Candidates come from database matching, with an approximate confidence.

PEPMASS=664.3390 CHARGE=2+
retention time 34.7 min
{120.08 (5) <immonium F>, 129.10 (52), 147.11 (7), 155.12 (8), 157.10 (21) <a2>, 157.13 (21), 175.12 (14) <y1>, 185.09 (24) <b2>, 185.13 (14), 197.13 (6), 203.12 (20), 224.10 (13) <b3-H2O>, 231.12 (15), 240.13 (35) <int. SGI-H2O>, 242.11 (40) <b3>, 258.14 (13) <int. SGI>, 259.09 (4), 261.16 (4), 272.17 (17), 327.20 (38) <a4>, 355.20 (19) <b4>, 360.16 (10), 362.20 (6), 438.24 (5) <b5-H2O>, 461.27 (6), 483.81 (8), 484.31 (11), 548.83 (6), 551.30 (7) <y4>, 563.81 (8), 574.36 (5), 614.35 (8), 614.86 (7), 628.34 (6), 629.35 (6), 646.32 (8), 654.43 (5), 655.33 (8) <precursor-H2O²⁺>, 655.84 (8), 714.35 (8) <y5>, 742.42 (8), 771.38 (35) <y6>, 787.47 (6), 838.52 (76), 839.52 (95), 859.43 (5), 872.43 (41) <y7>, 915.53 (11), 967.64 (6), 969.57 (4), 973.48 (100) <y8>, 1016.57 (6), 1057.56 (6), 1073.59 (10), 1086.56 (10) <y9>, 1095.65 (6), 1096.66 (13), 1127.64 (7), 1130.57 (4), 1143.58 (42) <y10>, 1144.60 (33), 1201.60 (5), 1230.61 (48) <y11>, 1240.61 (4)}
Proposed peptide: PSGITTGYQTFR [99%]
PTMs: none | Error: +5.0 ppm | Bonds covered: 9 of 11 | Observed mass: 1326.663 Da | Stretches of unproven order: Q9-F11

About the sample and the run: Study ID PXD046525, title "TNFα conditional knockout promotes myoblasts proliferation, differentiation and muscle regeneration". The biological source of the sample is Mus musculus. Sample conditions: material: primary myoblasts; genotype: floxed control (Tnf flox); time: 2 days differentiation; extract: nuclear protein fraction. The peptides result from digestion with trypsin. Acquisition details: instrument Orbitrap Exploris 480, fragmentation HCD.